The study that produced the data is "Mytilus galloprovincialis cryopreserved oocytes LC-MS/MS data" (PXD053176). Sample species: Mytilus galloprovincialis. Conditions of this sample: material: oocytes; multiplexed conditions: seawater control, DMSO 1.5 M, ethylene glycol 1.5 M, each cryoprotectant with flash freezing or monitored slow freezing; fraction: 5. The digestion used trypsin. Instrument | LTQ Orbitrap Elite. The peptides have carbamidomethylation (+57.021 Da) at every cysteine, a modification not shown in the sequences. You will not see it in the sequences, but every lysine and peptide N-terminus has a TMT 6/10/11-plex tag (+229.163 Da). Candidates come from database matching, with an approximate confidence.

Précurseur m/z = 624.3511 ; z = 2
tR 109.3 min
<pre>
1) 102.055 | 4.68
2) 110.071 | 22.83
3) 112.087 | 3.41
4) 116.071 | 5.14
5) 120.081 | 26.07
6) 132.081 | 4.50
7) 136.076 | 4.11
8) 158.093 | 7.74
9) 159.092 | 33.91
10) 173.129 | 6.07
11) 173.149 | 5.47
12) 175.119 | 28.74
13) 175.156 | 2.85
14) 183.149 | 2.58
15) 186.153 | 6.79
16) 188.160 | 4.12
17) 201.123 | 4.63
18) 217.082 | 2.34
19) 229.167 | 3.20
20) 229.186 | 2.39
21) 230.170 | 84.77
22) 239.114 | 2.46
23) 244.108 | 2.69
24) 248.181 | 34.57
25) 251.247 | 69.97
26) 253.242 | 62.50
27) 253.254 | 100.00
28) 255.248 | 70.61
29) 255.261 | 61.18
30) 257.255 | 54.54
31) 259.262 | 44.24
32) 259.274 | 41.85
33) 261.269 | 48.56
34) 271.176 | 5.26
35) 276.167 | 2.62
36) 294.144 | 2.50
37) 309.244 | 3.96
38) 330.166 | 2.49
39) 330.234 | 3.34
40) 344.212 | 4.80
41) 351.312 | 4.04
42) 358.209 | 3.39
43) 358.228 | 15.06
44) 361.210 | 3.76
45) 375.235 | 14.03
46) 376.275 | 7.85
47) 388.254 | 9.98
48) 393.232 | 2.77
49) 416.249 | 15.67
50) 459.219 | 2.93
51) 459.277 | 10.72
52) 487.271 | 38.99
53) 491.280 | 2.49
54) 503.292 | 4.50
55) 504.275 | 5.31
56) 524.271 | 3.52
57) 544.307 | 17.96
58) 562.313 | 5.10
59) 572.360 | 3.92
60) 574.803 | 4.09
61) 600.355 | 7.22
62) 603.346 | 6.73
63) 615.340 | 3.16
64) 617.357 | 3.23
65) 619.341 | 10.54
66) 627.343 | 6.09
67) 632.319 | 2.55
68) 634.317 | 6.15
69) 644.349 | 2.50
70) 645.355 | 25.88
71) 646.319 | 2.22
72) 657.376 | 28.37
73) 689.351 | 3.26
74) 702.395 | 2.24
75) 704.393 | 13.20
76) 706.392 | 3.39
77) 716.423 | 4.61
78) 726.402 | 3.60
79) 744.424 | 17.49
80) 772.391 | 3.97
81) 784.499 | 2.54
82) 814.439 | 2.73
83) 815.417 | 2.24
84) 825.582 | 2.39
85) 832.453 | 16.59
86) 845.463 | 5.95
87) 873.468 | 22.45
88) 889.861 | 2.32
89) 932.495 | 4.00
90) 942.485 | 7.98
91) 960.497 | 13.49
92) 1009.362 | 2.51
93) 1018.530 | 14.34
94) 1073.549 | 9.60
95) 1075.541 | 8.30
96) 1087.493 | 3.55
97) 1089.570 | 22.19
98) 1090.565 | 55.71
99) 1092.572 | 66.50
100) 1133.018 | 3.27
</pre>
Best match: WQTVESLR [secure, 99%]
Modifications: only the fixed ones
Molecular formula: C53[13C]4H91N14[15N]O16
Calculated mass: 1246.6873 Da
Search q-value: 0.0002
Source protein: Serine/threonine-protein kinase receptor (MGAL_10B078833, A0A8B6F5X5)
Position in protein: 441-448
Organism: Mytilus galloprovincialis
Neutral mass: 1246.688 Da
Stretches of unproven order: none
Annotation: tag ion (230.170), Imm-W (159.092), y1 (175.119), b3 (645.355), b5 (873.468), b2 (544.307), b4 (744.424), y7 (832.453), b1 (416.249), y3 (375.235), b6 (960.497), y6 (704.393), a1 (388.254), b6-H2O (942.485), y1-NH3 (158.093), y5 (603.346), b3-H2O (627.343), y4 (504.275), y2-NH3 (271.176), Imm-E (102.055), Imm-R-NH3 (112.087), y3-NH3 (358.209), a3 (617.357), p-H2O^2 (615.340), y7-H2O (814.439)